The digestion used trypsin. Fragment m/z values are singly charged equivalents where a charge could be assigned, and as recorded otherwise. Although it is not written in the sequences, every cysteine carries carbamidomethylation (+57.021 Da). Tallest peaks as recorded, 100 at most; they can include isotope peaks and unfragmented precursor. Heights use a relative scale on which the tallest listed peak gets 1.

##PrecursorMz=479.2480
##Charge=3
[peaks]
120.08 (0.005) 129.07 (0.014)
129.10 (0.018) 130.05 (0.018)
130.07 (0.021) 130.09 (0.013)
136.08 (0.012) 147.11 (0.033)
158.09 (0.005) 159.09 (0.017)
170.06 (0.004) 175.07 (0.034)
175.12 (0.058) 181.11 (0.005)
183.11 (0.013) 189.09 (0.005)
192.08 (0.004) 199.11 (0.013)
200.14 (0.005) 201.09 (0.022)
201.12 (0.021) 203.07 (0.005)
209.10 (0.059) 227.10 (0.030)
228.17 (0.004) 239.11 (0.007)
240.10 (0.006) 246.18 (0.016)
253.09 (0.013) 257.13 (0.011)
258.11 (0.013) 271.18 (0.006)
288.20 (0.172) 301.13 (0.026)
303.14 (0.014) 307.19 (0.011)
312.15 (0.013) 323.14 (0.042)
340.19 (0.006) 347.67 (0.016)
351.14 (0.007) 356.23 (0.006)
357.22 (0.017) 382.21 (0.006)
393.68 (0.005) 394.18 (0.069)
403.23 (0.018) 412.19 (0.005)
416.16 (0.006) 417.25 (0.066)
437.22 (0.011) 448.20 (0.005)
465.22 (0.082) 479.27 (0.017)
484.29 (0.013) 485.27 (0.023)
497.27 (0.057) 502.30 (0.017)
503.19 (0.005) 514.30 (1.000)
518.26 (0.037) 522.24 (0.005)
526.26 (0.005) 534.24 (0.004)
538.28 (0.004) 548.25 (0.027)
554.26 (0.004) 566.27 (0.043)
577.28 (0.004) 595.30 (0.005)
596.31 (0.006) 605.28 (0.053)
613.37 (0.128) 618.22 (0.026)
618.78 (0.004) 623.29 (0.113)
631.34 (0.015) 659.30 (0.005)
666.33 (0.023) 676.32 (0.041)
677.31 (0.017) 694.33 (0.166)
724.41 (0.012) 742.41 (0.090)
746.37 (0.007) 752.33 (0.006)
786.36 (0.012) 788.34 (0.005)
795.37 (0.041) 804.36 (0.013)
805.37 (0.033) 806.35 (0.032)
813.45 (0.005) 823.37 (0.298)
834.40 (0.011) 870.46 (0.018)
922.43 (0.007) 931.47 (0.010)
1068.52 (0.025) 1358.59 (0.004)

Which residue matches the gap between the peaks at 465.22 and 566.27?
Subtraction gives 101.05, which matches the residue mass of threonine (T) (101.05).

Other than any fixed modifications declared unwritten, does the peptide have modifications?
The answer is no.

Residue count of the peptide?
Residues: 14.

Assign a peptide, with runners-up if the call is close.
  AHNAATGAEVPELR - 0.99

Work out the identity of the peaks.
514.30 y4
823.37 b9
288.20 y2
694.33 b8
613.37 y5
623.29 b7
742.41 y6
465.22 b5
394.18 b4
417.25 y3
209.10 b2
175.12 y1
497.27 y4-NH3
605.28 b7-H2O
566.27 b6
323.14 b3
795.37 a9
676.32 b8-H2O
806.35 b9-NH3
227.10 internal PE
548.25 b6-H2O
666.33 a8
201.09 internal AE
870.46 y8
677.31 b8-NH3
347.67 b8++
129.07 internal GA
303.14 b7-H2O++
199.11 internal PE-CO
258.11 internal GAE
312.15 b7++
724.41 y6-H2O
437.22 a5
257.13 internal NAA
307.19 y5++
271.18 y2-NH3
240.10 internal GAE-H2O
340.19 internal PEL
813.45 y7
412.19 b9++
181.11 a2
158.09 y1-NH3
595.30 a7
448.20 b5-NH3